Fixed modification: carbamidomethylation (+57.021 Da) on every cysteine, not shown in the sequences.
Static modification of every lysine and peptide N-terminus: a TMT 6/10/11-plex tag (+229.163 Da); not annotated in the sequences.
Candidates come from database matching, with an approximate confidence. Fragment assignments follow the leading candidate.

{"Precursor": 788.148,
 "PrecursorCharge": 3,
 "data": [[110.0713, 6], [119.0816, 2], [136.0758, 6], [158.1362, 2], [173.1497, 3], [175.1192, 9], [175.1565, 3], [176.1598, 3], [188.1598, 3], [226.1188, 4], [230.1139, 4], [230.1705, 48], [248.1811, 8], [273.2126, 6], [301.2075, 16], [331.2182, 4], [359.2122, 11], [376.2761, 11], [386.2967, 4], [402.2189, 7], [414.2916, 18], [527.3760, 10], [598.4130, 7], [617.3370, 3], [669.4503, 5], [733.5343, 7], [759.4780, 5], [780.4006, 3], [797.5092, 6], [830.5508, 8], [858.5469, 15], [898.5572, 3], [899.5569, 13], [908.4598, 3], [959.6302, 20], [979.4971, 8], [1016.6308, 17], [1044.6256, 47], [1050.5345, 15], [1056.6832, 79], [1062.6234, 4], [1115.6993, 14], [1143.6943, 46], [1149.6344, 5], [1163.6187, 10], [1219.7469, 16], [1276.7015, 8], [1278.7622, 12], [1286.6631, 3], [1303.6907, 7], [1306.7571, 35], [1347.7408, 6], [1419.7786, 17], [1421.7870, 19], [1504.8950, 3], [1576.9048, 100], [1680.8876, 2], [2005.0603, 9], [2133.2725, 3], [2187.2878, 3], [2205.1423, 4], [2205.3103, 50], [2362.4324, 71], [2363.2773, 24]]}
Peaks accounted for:
y1 +K	376.2761
y2 +K	733.5343
y4 +PE	959.6302
y5 +P	1056.6832
y6 +Y	1219.7469
y8 +WV	1504.8950
b2 +GD	402.2189
b3 +K	759.4780
b4 +V	858.5469
b5 +W	1044.6256
b6 +V	1143.6943
b7 +Y	1306.7571
a4	830.5508
a5	1016.6308
a6	1115.6993
a7	1278.7622
prec	2362.4324
immonium Y	136.0758
intact tag	230.1705
Proposed peptides: {"GDKVWVYPPEKK": 0.99}
Modifications: only the fixed ones; Molecular formula: C101[13C]16H184N20[15N]4O26; Calculated mass: 2361.4232 Da; Share of listed intensity explained: 51%; Backbone bonds with an ion: 9 of 11; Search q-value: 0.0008; Protein: Hemopexin (HPX, P02790); Measured neutral mass: 2361.422 Da

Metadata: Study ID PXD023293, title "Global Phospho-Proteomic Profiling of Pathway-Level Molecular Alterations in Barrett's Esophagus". Organism(s): Homo sapiens. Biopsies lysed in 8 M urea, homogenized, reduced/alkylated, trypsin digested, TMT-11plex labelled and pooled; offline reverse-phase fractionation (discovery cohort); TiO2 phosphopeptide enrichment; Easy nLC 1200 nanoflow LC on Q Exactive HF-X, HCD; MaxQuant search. Experimental condition: material: esophageal biopsy; multiplexed: Barrett's esophagus, paired adjacent normal and non-Barrett's control biopsies. Peptides were produced with trypsin as the protease. The experiment used Q Exactive HF-X as its mass spectrometer. The peak lists were processed by MaxQuant, which moves fragments of known charge to their 1+ m/z.